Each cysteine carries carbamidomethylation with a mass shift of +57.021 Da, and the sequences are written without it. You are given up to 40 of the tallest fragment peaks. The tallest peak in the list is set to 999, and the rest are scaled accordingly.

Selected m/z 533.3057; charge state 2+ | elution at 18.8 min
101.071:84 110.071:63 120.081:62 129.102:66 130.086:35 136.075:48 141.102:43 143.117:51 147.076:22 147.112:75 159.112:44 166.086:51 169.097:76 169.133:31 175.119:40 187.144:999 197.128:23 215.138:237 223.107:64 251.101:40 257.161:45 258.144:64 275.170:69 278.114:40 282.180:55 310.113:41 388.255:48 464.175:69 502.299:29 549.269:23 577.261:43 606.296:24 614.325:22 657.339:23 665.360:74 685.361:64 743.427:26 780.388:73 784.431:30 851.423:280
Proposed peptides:
1. PALVAAEAAPR [moderate, 80%]
Precursor neutral mass: 1064.597 Da
Fragment annotation:
m/z 175.12: y1
m/z 614.33: y6
m/z 685.36: y7
m/z 784.43: y8
m/z 169.10: b2
m/z 282.18: b3
m/z 141.10: a2

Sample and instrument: Organism(s): Arabidopsis thaliana. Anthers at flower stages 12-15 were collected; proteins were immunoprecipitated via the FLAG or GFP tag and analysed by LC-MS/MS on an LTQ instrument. Experimental condition: material: anthers; time: flower stage 12-15; genotype: wild type; extract: anti-FLAG immunoprecipitation. The digestion used trypsin. The peptide ions were fragmented by HCD; the mass spectrometer was LTQ.